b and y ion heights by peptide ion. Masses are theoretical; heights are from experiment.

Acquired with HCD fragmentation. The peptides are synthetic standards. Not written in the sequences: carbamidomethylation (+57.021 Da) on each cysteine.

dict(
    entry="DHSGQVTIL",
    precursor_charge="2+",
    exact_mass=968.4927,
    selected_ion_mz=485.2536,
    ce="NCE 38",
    peak_list=[(525.205, 100, "b5"), (132.102, 52, "y1"), (624.274, 37, "b6"), (245.186, 26, "y2"), (253.093, 24, "b2"), (340.125, 20, "b3"), (725.321, 20, "b7"), (397.147, 13, "b4"), (363.164, 7, "b7^2"), (263.106, 3, "b5^2")]
)

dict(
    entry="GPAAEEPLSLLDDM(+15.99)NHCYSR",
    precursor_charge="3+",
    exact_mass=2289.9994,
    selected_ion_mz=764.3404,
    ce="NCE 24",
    peak_list=[(868.890, 100, "y14^2"), (997.933, 47, "y16^2"), (933.411, 37, "y15^2"), (1033.451, 34, "y17^2"), (933.904, 29, "b17^2"), (226.119, 26, "b3"), (1068.970, 23, "y18^2"), (155.081, 19, "b2"), (297.156, 18, "b4"), (555.241, 18, "b6"), (426.198, 13, "b5"), (763.822, 7, "y12^2"), (585.245, 4, "y4"), (1213.436, 4, "y9"), (549.708, 3, "y8^2"), (663.764, 3, "y10^2"), (720.306, 3, "y11^2"), (820.364, 3, "y13^2"), (1098.409, 3, "y8"), (1326.520, 3, "y10"), (425.214, 2, "y3"), (492.195, 2, "y7^2"), (607.222, 2, "y9^2"), (983.382, 2, "y7"), (175.119, 1, "y1"), (262.151, 1, "y2"), (722.304, 1, "y5")]
)

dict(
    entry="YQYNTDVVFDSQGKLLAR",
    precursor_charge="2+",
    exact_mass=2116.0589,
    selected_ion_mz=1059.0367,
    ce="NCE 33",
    peak_list=[(292.129, 100, "b2"), (1134.627, 84, "y10"), (1233.695, 75, "y11"), (872.531, 73, "y8"), (987.558, 36, "y9"), (1332.763, 31, "y12"), (1447.790, 28, "y13"), (1548.838, 20, "y14"), (175.119, 19, "y1"), (472.324, 17, "y4"), (657.441, 17, "y6"), (359.240, 16, "y3"), (455.193, 15, "b3"), (1662.881, 15, "y15"), (1825.944, 15, "y16"), (246.156, 13, "y2"), (913.476, 10, "y16^2"), (785.499, 8, "y7"), (785.310, 7, "b6"), (600.419, 5, "y5"), (617.351, 5, "y11^2"), (567.817, 4, "y10^2"), (569.235, 4, "b4"), (670.283, 4, "b5"), (774.923, 4, "y14^2"), (831.944, 4, "y15^2"), (884.378, 4, "b7"), (666.885, 3, "y12^2"), (983.447, 3, "b8"), (724.399, 2, "y13^2"), (977.505, 2, "y17^2")]
)

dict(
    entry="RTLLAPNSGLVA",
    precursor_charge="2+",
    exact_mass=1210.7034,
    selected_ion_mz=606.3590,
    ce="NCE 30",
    peak_list=[(1023.595, 100, "b10"), (910.510, 77, "b9"), (189.123, 44, "y2"), (555.361, 39, "b5"), (455.759, 33, "b9^2"), (512.301, 30, "b10^2"), (657.357, 9, "y7"), (766.457, 8, "b7"), (561.835, 7, "b11^2"), (484.324, 6, "b4"), (427.248, 5, "b8^2"), (383.732, 4, "b7^2"), (853.489, 4, "b8"), (326.711, 3, "b6^2"), (728.394, 2, "y8")]
)

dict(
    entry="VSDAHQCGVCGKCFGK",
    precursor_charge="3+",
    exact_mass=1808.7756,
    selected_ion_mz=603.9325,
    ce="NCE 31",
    peak_list=[(856.380, 100, "y7"), (855.861, 72, "y15^2"), (812.345, 32, "y14^2"), (719.313, 26, "y12^2"), (754.831, 25, "y13^2"), (696.350, 18, "y6"), (855.341, 18, "b8"), (428.694, 14, "y7^2"), (511.233, 14, "y4"), (187.108, 11, "b2"), (650.783, 9, "y11^2"), (351.203, 8, "y3"), (954.410, 8, "b9"), (1172.501, 8, "y10"), (428.174, 7, "b8^2"), (204.134, 6, "y2"), (302.135, 6, "b3"), (510.231, 4, "b5"), (803.832, 3, "b14^2"), (1012.470, 3, "y9"), (1300.560, 3, "y11"), (147.113, 2, "y1"), (638.289, 2, "b6")]
)